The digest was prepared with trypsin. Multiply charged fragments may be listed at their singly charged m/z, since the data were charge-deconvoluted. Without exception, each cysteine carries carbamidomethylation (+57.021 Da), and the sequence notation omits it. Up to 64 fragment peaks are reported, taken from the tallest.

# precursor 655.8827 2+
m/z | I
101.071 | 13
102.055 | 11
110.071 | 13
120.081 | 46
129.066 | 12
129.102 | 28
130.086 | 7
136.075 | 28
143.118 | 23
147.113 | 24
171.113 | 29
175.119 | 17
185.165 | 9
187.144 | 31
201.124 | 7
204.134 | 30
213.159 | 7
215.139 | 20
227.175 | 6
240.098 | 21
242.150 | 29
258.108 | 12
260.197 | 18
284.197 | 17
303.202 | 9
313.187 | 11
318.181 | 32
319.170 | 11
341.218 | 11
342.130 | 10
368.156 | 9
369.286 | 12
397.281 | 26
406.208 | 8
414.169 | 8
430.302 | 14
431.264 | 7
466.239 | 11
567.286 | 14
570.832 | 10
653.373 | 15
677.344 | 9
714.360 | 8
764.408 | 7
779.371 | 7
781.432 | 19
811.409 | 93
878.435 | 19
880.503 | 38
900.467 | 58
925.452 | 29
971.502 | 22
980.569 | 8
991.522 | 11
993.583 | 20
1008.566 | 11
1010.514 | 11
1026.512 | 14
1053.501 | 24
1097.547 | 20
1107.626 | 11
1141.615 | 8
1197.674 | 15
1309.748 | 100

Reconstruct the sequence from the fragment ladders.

Precursor record: m/z 655.8827 | charge 2+ | neutral mass 1309.751 Da.

Stepping through the y ions from the C-terminus, beginning from water plus a proton (19.018):
y1 147.113: +128.095 = K
y2 204.134: +57.021 = G
y3 303.202: +99.068 = V
y 653.373: +350.171 = an unassigned stretch
y 781.432: +128.059 = Q
y 880.503: +99.071 = V
y 993.583: +113.080 = L/I
y 1197.674: +204.091 = tentatively F + G, order unknown
What remains between the final y ion and the whole peptide (MH+)? 113.08 = L/I

b ions: N-terminus first, starting mass one proton (1.007):
b2 171.113: +170.106 = tentatively A + V, or G + L/I, order unknown
b3 318.181: +147.068 = F
b4 431.264: +113.083 = L/I
b 1008.566: +577.302 = an unassigned stretch
b 1107.626: +99.060 = V
What is left from the last b ion to MH+ less water: 185.12 = tentatively G + K, order unknown

b 171.113 plus y 1197.674 differs from the neutral mass plus two protons by 57.02 = G

These singly charged ions give only part of the sequence: LGFLVQ{350.171}VGK. Any L could be I.

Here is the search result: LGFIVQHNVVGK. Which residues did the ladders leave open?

350.171: HNV, 350.170 by calculation
The peptide's calculated mass is 1309.751 Da.

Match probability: 0.99
Fragment ions: 147.113 is y1, 204.134 is y2, 303.202 is y3, 653.373 is y6, 781.432 is y7, 880.503 is y8, 993.583 is y9, 570.832 is y10++, 1197.674 is y11, 171.113 is b2, 318.181 is b3, 431.264 is b4, 1008.566 is b9, 1107.626 is b10, 129.102 is y1-H2O, 130.086 is y1-NH3, 764.408 is y7-NH3, 143.118 is a2, 980.569 is a9, 313.187 is int(NVV), 341.218 is int(IVQ), 101.071 is imm(Q), 110.071 is imm(H), 120.081 is imm(F)